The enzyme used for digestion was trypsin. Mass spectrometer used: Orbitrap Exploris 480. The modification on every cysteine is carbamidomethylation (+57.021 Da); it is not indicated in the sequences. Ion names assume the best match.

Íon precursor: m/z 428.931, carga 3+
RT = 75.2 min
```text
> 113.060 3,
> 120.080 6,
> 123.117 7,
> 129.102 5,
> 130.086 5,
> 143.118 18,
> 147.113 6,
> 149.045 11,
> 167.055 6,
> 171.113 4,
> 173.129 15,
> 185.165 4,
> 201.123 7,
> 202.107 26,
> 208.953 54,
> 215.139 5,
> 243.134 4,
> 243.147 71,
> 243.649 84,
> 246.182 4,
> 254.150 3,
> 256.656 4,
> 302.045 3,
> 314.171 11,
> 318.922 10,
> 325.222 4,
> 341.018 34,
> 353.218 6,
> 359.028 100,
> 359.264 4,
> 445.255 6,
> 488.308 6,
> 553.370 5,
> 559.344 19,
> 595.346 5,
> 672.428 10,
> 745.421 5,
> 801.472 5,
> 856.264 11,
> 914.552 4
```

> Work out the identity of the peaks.
* 147.11 = y1+ +K
* 246.18 = y2+ +V
* 359.26 = y3+ +L
* 488.31 = y4+ +E
* 559.34 = y5+ +A
* 672.43 = y6+ +L
* 801.47 = y7+ +E
* 914.55 = y8+ +L
* 171.11 = b2+ +GL
* 129.10 = y1-H2O+
* 130.09 = y1-NH3+
* 254.15 = b3-H2O+
* 353.22 = b4-H2O+
* 595.35 = b6-H2O+
* 143.12 = a2+

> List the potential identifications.
1) GLTVLELAELVK | confident